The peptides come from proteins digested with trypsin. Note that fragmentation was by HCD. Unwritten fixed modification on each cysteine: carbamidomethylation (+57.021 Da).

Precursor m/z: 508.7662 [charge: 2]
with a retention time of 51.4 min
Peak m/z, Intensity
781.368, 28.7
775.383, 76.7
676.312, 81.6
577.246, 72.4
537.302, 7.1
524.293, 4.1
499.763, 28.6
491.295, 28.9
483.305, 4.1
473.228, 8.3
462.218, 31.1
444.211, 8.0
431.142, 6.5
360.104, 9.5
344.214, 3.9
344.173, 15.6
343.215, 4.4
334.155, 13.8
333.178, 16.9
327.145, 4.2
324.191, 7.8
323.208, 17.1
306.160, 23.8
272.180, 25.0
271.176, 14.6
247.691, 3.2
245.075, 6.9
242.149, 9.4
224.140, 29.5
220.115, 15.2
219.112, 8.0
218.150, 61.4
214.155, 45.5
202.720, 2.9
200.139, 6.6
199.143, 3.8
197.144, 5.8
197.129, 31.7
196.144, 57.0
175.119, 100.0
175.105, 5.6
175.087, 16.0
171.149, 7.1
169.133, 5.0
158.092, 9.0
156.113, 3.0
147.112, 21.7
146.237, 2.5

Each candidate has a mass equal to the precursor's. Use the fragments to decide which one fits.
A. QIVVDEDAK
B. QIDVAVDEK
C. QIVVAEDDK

Selected: A, QIVVDEDAK. Matched b and y ions stand at 8 for A, 3 for B and 5 for C.

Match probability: 99%
Interpreted peaks: y1 (147.112); y2 (218.150); y3 (333.178); y4 (462.218); y5 (577.246); y6 (676.312); y7 (775.383); b2 (242.149); y2-H2O (200.139); y4-H2O (444.211); b2-H2O (224.140); b3-H2O (323.208); b3-NH3 (324.191); b5-H2O (537.302); b7-H2O (781.368); a2 (214.155); precursor-H2O(2+) (499.763); internal VV-CO (171.149); internal VV (199.143); internal DE (245.075); internal DED (360.104); internal DEDA (431.142)